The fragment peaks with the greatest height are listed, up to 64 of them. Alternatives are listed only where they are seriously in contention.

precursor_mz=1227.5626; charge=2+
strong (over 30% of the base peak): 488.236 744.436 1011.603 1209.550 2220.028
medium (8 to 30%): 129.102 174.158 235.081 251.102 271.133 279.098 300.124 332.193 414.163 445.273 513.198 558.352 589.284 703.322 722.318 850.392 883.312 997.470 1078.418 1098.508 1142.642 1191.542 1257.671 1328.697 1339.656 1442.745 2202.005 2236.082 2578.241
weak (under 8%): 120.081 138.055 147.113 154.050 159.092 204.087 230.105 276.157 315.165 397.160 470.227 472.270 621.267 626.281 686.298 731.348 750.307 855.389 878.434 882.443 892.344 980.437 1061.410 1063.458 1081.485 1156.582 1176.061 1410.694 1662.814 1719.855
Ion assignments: 147.11 y1; 332.19 y3; 445.27 y4; 558.35 y5; 744.44 y6; 1011.60 y9; 1142.64 y10; 1257.67 y11; 1328.70 y12; 1442.75 y13; 1662.81 y15; 1719.86 y16; 2220.03 y21; 129.10 y1-H2O; 315.17 y3-NH3; 2202.01 y21-H2O; 414.16 int PSDN; 159.09 imm W
Suggested sequence: SM(ox)PSDNSGGYNADMPAVWLLNAK
Reliability: 98%
Modifications: oxidation on M2
Calculated mass: 2453.0991 Da
Share of listed intensity explained: 30%
Cleavages seen: 13 of 22
Cleavage: one end was not made by the enzyme

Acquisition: The enzyme used for digestion was trypsin.